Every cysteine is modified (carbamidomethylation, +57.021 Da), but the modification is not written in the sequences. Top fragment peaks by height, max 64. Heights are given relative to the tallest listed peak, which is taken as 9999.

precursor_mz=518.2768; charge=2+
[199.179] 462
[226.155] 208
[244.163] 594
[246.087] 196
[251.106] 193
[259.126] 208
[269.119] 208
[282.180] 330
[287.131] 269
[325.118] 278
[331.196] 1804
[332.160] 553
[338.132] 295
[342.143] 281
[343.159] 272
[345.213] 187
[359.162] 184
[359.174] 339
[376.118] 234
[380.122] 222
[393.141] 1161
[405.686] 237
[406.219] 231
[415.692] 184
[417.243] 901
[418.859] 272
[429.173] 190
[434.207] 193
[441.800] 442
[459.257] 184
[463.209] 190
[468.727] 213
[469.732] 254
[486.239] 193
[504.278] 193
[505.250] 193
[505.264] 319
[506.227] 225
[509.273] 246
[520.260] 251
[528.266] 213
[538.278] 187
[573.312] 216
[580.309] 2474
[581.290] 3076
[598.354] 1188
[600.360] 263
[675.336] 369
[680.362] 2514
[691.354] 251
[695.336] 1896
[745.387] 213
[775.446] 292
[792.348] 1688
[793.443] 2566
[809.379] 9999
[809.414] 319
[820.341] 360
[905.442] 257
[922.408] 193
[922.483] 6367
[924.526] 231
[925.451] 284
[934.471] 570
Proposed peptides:
1. ILNDYIER: 0.99
Elemental formula: C46H74N12O15; Theoretical neutral mass: 1034.5397 Da; Precursor error: -0.6 ppm; Matched intensity: 40%; Cleavages seen: 4 of 7; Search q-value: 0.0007; Protein: Multimodular transpeptidase-transglycosylase PBP 1A (pbp1A, A0A0H3C701); Protein's organism: Caulobacter vibrioides; Observed mass: 1034.539 Da
Fragment assignments: 199.179 [a2] | 287.131 [y2-17] | 343.159 [int(LND)] | 393.141 [int(NDY)] | 417.243 [y3] | 506.227 [int(LNDY)] | 509.273 [precursor-18^2+] | 580.309 [y4] | 695.336 [y5] | 792.348 [y6-17] | 809.379 [y6] | 905.442 [y7-17]

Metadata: Origin (species): Caulobacter vibrioides NA1000. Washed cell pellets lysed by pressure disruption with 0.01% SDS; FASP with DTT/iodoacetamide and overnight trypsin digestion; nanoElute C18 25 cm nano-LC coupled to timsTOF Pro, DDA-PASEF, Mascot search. Recorded for this sample: strain: NA1000; material: whole cells. Proteolysis was carried out with trypsin. Measured on timsTOF Pro.